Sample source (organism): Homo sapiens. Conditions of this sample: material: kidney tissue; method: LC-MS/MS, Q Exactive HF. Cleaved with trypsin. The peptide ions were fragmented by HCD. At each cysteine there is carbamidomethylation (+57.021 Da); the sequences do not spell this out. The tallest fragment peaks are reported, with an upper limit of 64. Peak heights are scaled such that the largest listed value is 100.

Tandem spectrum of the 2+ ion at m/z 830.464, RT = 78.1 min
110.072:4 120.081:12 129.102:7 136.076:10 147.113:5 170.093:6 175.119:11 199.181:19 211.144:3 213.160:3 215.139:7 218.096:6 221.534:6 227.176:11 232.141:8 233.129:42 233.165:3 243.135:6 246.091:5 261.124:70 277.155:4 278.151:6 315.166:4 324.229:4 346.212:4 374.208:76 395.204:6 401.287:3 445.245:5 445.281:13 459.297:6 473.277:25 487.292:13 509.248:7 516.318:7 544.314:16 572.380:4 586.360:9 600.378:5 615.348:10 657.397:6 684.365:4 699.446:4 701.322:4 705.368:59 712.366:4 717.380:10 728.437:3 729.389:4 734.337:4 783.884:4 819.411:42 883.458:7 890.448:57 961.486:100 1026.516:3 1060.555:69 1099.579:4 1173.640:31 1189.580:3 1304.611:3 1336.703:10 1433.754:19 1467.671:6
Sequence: LLPYLVAANPVNYGR
Certainty: 0.99
Modified residues: none
Elemental formula: C78H122N20O20
Monoisotopic mass: 1658.9144 Da
Intensity explained: 81%
Bond coverage: 12 of 14
Taxon: Homo sapiens
Order not fixed by the main ion series: P10-V11
Peak annotations: 136.076 (immonium Y); 175.119 (y1); 199.181 (a2); 211.144 (int(LP)); 213.160 (int(LV)); 227.176 (b2); 232.141 (y2); 233.129 (int(PY-CO)); 261.124 (int(PY)); 277.155 (int(YL)); 324.229 (b3); 374.208 (int(LPY)); 395.204 (y3); 459.297 (a4); 473.277 (int(PYLV)); 487.292 (b4); 509.248 (y4); 544.314 (int(PYLVA)); 572.380 (a5); 600.378 (b5); 615.348 (int(PYLVAA)); 699.446 (b6); 705.368 (y6); 717.380 (y13(2+)); 819.411 (y7); 890.448 (y8); 961.486 (y9); 1060.555 (y10); 1173.640 (y11); 1336.703 (y12); 1433.754 (y13)